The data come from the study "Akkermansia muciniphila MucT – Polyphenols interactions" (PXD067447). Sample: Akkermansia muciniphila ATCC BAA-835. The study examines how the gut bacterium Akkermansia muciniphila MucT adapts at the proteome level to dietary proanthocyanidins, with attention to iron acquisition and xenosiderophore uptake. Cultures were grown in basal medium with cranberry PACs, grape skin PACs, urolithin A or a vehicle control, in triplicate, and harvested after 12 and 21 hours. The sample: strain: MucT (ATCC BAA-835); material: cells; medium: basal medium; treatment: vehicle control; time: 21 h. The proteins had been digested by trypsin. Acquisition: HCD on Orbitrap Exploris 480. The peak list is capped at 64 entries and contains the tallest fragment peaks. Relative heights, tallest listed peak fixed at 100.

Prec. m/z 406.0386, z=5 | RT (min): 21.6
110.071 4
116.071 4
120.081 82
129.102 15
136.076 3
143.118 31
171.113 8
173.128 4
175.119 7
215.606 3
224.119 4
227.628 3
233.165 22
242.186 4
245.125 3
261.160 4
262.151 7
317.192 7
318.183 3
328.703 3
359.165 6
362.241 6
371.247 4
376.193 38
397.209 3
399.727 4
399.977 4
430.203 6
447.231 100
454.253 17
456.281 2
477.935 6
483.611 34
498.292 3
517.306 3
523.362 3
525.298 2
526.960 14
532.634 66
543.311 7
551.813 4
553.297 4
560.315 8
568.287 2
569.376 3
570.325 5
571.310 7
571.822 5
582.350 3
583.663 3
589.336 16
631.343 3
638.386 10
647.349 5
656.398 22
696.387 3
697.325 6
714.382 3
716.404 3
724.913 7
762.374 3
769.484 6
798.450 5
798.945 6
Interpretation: FLGLFGIRPSKNNKHAAR
ID confidence: highly likely, 90%
Alternatives: nothing close
Calculated monoisotopic mass: 2025.1384 Da; Precursor error: +9.0 ppm; Explained intensity: 52%; Cleavages seen: 9 of 17; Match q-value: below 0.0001; Taxon: Akkermansia muciniphila
Assignments:
* 120.08 = immonium F
* 532.63 = y14+++
* 483.61 = y13+++
* 143.12 = int. LG-CO
* 233.17 = a2
* 454.25 = y4
* 589.34 = y16+++
* 560.32 = b5-H2O
* 171.11 = int. LG
* 175.12 = y1
* 724.91 = y13++
* 317.19 = y3
* 798.95 = y14++ iso1
* 570.33 = y15+++
* 798.45 = y14++
* 261.16 = b2
* 110.07 = immonium H
* 553.30 = y10-NH3++
* 227.63 = y4++
* 696.39 = y6
* 631.34 = y11-NH3++
* 582.35 = y5
* 716.40 = y13-NH3++
* 397.21 = y7-NH3++
* 714.38 = b13-NH3++
* 318.18 = b3